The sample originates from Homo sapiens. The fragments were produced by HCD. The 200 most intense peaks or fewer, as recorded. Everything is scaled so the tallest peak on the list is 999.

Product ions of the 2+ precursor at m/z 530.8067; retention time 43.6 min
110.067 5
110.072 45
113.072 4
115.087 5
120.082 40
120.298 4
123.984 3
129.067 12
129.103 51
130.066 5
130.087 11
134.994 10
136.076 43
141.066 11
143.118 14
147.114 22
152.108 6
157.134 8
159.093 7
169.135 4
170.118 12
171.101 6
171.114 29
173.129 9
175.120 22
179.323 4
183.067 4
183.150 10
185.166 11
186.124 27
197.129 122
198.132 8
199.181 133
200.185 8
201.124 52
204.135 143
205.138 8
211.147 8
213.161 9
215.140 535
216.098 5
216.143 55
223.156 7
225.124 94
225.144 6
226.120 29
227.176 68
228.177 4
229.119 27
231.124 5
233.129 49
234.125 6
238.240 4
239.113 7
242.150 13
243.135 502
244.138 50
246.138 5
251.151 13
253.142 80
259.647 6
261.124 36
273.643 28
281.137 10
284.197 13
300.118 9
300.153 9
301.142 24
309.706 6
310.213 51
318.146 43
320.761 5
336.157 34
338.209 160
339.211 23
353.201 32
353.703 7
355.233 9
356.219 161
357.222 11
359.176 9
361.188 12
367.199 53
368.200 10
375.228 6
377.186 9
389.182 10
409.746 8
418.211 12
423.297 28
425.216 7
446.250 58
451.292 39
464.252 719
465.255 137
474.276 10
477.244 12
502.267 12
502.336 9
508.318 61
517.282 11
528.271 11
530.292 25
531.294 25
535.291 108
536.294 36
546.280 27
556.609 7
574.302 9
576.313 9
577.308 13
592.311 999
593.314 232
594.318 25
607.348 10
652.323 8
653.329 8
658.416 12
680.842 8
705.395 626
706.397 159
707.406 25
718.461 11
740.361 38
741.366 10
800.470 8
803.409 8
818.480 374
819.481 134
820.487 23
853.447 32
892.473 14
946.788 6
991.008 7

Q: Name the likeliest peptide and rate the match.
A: ELLLGAPYGK (prob. 99%)

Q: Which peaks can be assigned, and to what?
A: internal GA = 129.067, y1-H2O = 129.103, y1-NH3 = 130.087, imm(Y) = 136.076, internal LG-CO = 143.118, y1 = 147.114, internal LG = 171.114, y2-H2O = 186.124, internal LL-CO = 199.181, internal LL-CO 13C = 200.185, y2 = 204.135, y2 13C = 205.138, a2 = 215.140, a2 13C = 216.143, b2-H2O = 225.124, internal GAP = 226.120, internal LL = 227.176, internal LL 13C = 228.177, internal PY-CO = 233.129, internal LGA = 242.150, b2 = 243.135, b2 13C = 244.138, internal PY = 261.124, internal LLG = 284.197, internal PYG = 318.146, b3-H2O = 338.209, b3-H2O 13C = 339.211, y7++ = 353.201, y7++ 13C = 353.703, internal LLGA = 355.233, b3 = 356.219, b3 13C = 357.222, y3 = 367.199, y3 13C = 368.200, internal GAPY = 389.182, y8++ = 409.746, b4-H2O = 451.292, y4 = 464.252, y4 13C = 465.255, b5-H2O = 508.318, y5 = 535.291, y5 13C = 536.294, y6 = 592.311, y6 13C = 593.314, y6 13C2 = 594.318, y7 = 705.395, y7 13C = 706.397, y7 13C2 = 707.406, y8 = 818.480, y8 13C = 819.481, y8 13C2 = 820.487

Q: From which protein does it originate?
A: Cyclin-dependent kinase-like 5 (CDKL5, O76039), residues 181 to 190.

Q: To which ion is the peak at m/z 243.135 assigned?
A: The annotation at m/z 243.135 is b2, which stands for the first 2 residues (EL), charge 1+.